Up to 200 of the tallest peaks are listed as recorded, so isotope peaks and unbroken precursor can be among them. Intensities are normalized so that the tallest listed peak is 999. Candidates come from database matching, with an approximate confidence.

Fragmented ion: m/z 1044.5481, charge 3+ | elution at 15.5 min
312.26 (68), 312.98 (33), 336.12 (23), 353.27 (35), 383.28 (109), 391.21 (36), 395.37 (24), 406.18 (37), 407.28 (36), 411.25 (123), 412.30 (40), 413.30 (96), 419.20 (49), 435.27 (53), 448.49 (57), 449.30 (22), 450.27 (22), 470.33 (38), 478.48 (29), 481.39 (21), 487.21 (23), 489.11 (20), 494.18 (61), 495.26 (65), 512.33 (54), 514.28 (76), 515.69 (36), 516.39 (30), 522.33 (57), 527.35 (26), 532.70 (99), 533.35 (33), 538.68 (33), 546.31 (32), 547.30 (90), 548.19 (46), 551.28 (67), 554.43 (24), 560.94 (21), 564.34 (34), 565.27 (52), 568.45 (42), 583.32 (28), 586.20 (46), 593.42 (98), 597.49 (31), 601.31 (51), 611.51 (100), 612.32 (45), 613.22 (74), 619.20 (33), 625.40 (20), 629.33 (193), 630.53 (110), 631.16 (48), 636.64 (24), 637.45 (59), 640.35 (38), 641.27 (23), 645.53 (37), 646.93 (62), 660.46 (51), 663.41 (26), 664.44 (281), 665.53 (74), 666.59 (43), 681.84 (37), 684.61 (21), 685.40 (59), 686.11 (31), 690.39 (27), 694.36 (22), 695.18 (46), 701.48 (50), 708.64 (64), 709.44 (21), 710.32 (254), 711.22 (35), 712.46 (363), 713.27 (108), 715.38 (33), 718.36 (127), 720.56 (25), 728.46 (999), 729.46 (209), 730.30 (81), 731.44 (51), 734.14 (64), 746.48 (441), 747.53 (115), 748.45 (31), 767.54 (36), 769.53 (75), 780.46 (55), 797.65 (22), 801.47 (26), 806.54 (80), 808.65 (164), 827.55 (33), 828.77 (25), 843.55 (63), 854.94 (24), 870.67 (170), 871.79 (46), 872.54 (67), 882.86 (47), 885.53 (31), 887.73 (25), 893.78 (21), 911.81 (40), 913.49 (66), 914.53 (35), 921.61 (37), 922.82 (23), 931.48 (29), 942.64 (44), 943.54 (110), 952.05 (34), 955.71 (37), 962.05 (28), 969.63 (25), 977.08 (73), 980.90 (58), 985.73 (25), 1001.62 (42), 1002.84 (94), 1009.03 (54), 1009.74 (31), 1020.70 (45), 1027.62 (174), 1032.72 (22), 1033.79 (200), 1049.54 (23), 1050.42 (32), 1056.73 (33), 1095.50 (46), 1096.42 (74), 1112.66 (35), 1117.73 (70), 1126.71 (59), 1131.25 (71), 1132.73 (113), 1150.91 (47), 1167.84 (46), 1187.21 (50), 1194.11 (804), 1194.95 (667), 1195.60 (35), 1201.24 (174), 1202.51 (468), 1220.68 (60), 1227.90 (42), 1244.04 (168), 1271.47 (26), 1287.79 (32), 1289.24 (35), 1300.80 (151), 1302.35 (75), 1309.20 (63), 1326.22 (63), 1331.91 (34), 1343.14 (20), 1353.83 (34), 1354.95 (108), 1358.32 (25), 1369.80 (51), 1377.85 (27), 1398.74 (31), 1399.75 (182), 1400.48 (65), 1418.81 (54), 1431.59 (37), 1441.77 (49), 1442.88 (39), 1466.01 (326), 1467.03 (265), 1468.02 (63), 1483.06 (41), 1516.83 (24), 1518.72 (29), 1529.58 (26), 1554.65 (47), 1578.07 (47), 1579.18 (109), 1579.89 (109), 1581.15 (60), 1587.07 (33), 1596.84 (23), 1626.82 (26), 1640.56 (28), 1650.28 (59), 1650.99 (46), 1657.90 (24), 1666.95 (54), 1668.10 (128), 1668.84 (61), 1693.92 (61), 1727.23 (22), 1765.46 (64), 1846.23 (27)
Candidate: SM(+15.99)TPVDVPVTSPAAAILPVHVYPLPQQ(+0.98)MR
Certainty: 0.50
Competing matches: SM(+15.99)TPVDVPVTSPAAAILPVHVYPLPQ(+0.98)QMR (confidence 0.35)
Taxon: Rattus norvegicus; Neutral mass: 3130.622 Da
Peak annotations (top candidate):
* 660.46 = y5
* 728.46 = b7-18
* 729.46 = b7-18+i
* 746.48 = b7
* 747.53 = b7+i
* 843.55 = b8
* 870.67 = y7
* 871.79 = y7+i
* 942.64 = b9
* 1033.79 = y8
* 1132.73 = y9
* 1194.11 = y22(2+)
* 1300.80 = y24(2+)
* 1369.80 = b14
* 1466.01 = y12
* 1467.03 = y12+i
* 1579.18 = y13

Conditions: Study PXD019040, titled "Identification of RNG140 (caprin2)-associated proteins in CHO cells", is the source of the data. The sample was prepared from Rattus norvegicus. Recorded for this sample: strain: CHO; material: cells; genotype: stable expression of RNG140-GFP; treatment: anti-GFP immunoprecipitation; extract: immunoprecipitate, in-gel trypsin digest. Enzymatic digestion was performed using trypsin. MS instrument: LTQ Orbitrap Elite. The fragment scans are low resolution (about ±0.5 m/z).